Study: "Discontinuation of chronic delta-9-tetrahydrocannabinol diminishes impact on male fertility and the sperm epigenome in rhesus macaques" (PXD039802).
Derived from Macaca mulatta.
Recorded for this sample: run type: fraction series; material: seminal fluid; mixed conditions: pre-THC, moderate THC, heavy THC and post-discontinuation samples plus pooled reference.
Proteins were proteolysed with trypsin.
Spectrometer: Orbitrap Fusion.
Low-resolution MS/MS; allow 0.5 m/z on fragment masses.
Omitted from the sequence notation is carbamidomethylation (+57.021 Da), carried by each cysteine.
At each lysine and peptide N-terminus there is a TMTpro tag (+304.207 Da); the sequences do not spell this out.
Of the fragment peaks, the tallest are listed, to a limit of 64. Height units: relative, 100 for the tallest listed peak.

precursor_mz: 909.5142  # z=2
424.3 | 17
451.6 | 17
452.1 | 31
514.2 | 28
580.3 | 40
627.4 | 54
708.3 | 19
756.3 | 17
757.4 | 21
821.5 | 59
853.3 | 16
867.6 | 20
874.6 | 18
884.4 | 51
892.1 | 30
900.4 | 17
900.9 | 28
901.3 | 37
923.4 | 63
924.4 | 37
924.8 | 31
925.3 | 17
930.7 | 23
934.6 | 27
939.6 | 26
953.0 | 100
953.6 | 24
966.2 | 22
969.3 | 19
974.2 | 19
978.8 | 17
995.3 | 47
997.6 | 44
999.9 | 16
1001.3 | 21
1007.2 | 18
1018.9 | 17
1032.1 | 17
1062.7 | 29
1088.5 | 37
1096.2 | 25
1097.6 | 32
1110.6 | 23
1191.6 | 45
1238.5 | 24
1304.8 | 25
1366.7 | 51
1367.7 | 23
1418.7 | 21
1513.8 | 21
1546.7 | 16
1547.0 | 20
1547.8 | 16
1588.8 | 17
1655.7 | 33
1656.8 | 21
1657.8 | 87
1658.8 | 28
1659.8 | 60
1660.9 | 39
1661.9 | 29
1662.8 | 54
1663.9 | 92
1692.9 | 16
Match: FQQLLQELNQPR [99%]
Modifications: only the fixed ones | Chemical formula: C75[13C]7H133N21[15N]2O23 | Mass error: +1.0 ppm | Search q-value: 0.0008 | Precursor neutral mass: 1817.014 Da | Peptide ends: one end was not made by the enzyme
Fragment ions: [(514.2, "y4"), (627.4, "y5"), (756.3, "y6"), (884.4, "y7"), (997.6, "y8"), (1110.6, "y9"), (1238.5, "y10"), (1366.7, "y11"), (452.1, "b1"), (580.3, "b2"), (708.3, "b3"), (821.5, "b4"), (934.6, "b5"), (1062.7, "b6"), (1191.6, "b7"), (1304.8, "b8"), (1418.7, "b9"), (1547.0, "b10"), (424.3, "a1"), (900.4, "precursor-H2O++"), (901.3, "precursor-NH3++"), (1367.7, "y11 iso1")]